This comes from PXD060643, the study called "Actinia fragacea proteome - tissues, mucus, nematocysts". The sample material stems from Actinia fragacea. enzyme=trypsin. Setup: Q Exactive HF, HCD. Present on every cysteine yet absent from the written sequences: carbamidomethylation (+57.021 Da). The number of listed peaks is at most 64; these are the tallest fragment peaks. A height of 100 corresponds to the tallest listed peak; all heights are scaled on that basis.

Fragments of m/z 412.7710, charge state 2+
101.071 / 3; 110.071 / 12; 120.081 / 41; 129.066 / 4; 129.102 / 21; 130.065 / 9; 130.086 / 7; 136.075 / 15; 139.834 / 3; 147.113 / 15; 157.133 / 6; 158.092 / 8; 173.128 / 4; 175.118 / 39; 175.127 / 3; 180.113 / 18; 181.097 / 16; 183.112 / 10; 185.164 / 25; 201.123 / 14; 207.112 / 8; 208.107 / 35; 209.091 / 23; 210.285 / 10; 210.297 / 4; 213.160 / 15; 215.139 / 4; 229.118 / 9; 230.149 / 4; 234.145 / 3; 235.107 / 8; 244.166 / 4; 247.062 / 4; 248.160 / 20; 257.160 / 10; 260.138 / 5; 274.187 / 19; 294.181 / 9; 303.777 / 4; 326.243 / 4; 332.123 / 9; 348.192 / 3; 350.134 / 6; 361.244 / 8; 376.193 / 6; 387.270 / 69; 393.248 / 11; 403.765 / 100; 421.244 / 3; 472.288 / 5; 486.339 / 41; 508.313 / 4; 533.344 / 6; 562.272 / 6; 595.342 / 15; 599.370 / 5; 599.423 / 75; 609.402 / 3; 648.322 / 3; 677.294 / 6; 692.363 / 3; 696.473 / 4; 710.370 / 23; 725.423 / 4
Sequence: QPLVIVR
Est. probability: 99%
Alternatives: none
Calculated monoisotopic mass: 823.5280 Da | Precursor error: -0.6 ppm | Neutral mass: 823.527 Da
Assigned peaks: 101.071 -> a1+, 158.092 -> y1-NH3+, 175.118 -> y1+, 185.164 -> internal LV-CO, 208.107 -> b2-H2O+, 209.091 -> b2-NH3+, 213.160 -> internal LV, 257.160 -> y2-NH3+, 274.187 -> y2+, 326.243 -> internal LVI, 387.270 -> y3+, 403.765 -> p-H2O++, 421.244 -> b4-NH3+, 486.339 -> y4+, 533.344 -> b5-H2O+, 599.423 -> y5+, 696.473 -> y6+